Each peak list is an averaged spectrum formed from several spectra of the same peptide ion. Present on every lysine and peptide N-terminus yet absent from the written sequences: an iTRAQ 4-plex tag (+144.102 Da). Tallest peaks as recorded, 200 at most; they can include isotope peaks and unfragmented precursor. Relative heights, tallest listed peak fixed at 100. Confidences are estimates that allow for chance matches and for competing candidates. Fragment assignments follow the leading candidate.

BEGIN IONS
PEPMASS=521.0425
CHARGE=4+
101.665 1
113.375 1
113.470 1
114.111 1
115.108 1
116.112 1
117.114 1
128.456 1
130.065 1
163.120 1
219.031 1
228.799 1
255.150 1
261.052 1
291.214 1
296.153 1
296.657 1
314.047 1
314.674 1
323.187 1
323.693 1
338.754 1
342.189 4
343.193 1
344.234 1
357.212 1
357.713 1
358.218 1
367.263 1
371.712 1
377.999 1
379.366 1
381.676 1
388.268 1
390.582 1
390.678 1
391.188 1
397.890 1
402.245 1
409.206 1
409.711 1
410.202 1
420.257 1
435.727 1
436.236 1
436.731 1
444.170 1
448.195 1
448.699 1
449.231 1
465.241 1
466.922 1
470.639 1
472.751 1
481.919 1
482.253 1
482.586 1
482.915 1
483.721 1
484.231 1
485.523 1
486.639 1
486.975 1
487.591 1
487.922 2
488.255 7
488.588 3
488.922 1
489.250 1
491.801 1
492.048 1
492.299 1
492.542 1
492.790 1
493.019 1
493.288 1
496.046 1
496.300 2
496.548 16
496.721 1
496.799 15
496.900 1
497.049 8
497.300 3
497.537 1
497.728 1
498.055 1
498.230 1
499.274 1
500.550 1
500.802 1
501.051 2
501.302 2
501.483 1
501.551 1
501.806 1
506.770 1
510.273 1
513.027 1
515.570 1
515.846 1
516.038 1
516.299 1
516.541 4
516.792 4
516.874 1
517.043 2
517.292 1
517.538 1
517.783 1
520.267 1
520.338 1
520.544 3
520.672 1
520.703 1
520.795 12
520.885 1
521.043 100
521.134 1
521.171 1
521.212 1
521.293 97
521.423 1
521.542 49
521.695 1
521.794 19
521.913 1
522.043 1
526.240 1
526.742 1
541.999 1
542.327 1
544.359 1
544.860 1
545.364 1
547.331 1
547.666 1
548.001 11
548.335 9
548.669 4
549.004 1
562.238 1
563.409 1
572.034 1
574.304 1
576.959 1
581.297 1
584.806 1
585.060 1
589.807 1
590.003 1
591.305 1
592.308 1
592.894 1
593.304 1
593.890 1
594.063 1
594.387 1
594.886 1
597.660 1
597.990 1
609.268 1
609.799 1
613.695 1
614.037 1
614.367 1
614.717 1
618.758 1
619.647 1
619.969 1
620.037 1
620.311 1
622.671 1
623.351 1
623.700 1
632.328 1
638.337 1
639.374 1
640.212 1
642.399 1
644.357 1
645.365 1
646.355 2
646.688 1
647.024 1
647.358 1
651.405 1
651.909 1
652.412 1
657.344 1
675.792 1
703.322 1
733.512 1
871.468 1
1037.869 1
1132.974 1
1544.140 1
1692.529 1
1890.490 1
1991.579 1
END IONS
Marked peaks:
  291.214 y1
  563.409 y2
  338.754 y3²⁺
  733.512 y4
  367.263 y4²⁺
  515.846 y7²⁺
  344.234 y7³⁺
  544.359 y8²⁺
  593.890 y9²⁺
  651.405 y10²⁺
  486.639 y11³⁺
  548.001 y13³⁺
  622.671 y15³⁺
  390.678 b6²⁺
  448.195 b7²⁺
  497.728 b8²⁺
  526.240 b9²⁺
  703.322 b13²⁺
  597.660 b15³⁺
  642.399 y10-H2O²⁺
  342.189 b3-H3PO4
  381.676 b6-H2O²⁺
  609.268 b11-H2O²⁺
  496.548 prec-H3PO4⁴⁺
  516.541 prec-H2O⁴⁺
  516.792 prec-NH3⁴⁺
  521.043 prec⁴⁺
  114.111 tag reporter
  115.108 tag reporter
  116.112 tag reporter
  117.114 tag reporter
  343.193 b3-H3PO4 M+1
  448.699 b7²⁺ M+1
  486.975 y11³⁺ M+1
  496.799 prec-H3PO4⁴⁺ M+1
  497.049 prec-H3PO4⁴⁺ M+2
  497.300 prec-H3PO4⁴⁺ M+3
  498.230 b8²⁺ M+1
  517.043 prec-NH3⁴⁺ M+1
  517.292 prec-NH3⁴⁺ M+2
  517.538 prec-NH3⁴⁺ M+3
  526.742 b9²⁺ M+1
  544.860 y8²⁺ M+1
  545.364 y8²⁺ M+2
  548.335 y13³⁺ M+1
  548.669 y13³⁺ M+2
  549.004 y13³⁺ M+3
  594.387 y9²⁺ M+1
  594.886 y9²⁺ M+2
  597.990 b15³⁺ M+1
  651.909 y10²⁺ M+1
  652.412 y10²⁺ M+2
Candidate: AGS[Phospho]PSRDVGPSLGLKK
Estimated probability: 0.95
Modified residues: phosphorylation on S3
Molecular formula: C79[13C]9H154N24[15N]3O28P
Monoisotopic mass: 2080.1407 Da
Organism: Mus musculus
Order not shown by the fragments: G2-S3, P4-S5, P10-L12

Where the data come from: The sample was sourced from Mus musculus. For these spectra the fragmentation method was HCD.